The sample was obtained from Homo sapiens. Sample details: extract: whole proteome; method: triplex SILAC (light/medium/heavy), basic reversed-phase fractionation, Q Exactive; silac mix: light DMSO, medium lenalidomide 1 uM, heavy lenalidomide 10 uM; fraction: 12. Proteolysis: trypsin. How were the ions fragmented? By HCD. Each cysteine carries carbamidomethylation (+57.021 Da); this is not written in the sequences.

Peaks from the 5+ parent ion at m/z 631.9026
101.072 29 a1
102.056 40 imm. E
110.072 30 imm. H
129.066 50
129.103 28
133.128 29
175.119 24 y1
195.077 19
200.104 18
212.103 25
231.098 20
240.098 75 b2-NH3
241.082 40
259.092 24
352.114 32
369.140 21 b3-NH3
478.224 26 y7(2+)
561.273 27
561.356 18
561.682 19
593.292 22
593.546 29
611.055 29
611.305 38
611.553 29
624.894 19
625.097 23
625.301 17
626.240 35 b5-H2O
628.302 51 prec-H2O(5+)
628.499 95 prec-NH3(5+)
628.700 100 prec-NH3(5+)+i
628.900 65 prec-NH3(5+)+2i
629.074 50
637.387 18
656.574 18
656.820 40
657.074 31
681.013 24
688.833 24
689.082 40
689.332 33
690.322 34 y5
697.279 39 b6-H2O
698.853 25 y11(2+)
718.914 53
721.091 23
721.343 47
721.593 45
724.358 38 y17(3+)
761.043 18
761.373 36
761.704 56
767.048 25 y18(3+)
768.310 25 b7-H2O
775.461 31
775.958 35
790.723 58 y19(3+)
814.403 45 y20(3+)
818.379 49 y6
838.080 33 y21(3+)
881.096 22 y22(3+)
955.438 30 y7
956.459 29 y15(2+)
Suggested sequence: QQEEEAAAQMKEKEESIQLHQEAWER
How sure: 99%
Modifications: none; Calculated mass: 3154.4626 Da; Intensity explained: 47%; Bond coverage: 12 of 25; Protein match: Regulator of nonsense transcripts 2 (UPF2, Q9HAU5); Organism: Homo sapiens; Order taken from the database: Q1-E4, M10-K11, E12-E15, S16-L19, E22-E25